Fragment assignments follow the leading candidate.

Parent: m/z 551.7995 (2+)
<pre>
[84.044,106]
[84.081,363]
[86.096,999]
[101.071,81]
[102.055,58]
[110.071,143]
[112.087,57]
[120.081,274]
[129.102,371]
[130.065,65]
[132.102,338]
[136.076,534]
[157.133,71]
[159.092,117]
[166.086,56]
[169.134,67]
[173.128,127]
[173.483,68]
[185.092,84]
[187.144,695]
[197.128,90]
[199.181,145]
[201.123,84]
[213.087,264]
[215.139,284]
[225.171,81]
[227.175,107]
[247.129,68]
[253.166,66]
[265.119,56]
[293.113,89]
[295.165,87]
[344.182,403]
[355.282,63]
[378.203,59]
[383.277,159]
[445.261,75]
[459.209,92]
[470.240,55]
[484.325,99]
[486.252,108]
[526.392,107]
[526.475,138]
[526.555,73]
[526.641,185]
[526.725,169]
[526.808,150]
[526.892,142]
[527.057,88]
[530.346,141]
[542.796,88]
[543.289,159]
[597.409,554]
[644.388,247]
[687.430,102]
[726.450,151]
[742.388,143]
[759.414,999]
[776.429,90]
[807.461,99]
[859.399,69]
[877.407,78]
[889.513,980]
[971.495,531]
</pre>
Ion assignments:
132.102  y1 +L
247.129  y2 +D
344.182  y3 +P
459.209  y4 +D
383.277  b3 +RLL
530.346  b4 +F
644.388  b5 +N
759.414  b6 +D
971.495  b8 +PD
486.252  b8(2+)
253.166  b2-NH3
742.388  b6-NH3
355.282  a3
542.796  prec-H2O(2+)
543.289  prec-NH3(2+)
86.096  imm. L/I
112.087  imm. R-NH3
120.081  imm. F
Proposed peptide: RLLFNDPDL
How sure: confident
Calculated monoisotopic mass: 1101.5819 Da
Bonds covered: 6 of 8
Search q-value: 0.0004
Protein: Ribonuclease 3 (DROSHA, Q9NRR4)
Protein's organism: Homo sapiens
Residues the ladder does not order: R1-L3

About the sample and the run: Sample origin: Homo sapiens. Conditions of this sample: run type: fraction series; strain: SK-N-MC expressing HLA-A*02:01; material: cells; health: Ewing sarcoma; treatment: interferon gamma; dose: 100 IU/mL; time: 24 h; extract: HLA class I peptides (bb7.2 immunoprecipitation); fraction: 7. No protease step here; the peptides were measured undigested. Spectra from Orbitrap Fusion, fragmentation method HCD.